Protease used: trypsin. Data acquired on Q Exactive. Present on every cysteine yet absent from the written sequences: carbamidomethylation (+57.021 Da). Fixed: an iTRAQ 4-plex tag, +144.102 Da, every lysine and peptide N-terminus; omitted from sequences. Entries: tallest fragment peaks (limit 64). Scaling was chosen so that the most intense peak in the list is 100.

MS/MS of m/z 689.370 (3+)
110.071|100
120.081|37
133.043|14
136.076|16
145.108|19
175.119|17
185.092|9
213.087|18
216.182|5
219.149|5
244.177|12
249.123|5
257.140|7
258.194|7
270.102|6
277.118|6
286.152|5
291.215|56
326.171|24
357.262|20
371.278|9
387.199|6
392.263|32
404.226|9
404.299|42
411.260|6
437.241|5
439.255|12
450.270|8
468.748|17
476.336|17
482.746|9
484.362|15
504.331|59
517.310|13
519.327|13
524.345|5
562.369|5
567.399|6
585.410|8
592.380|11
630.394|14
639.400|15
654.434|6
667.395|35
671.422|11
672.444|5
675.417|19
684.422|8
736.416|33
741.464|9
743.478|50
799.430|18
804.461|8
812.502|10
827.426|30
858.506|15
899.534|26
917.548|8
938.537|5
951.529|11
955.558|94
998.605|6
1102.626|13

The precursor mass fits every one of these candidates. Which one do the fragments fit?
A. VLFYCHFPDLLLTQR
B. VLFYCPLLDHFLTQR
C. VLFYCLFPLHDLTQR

A (VLFYCHFPDLLLTQR).

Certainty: 99%
Fragment matches:
* 175.119 = y1+
* 404.226 = y3+
* 517.310 = y4+
* 630.394 = y5+
* 743.478 = y6+
* 858.506 = y7+
* 955.558 = y8+
* 1102.626 = y9+
* 244.177 = b1+
* 357.262 = b2+
* 504.331 = b3+
* 667.395 = b4+
* 827.426 = b5+
* 482.746 = b6++
* 286.152 = y2-NH3+
* 387.199 = y3-NH3+
* 938.537 = y8-NH3+
* 216.182 = a1+
* 476.336 = a3+
* 639.400 = a4+
* 799.430 = a5+
* 185.092 = int. PD-CO
* 213.087 = int. PD
* 326.171 = int. PDL
* 439.255 = int. PDLL
* 110.071 = H immonium
* 120.081 = F immonium
* 133.043 = C(cam) immonium
* 136.076 = Y immonium
* 145.108 = whole tag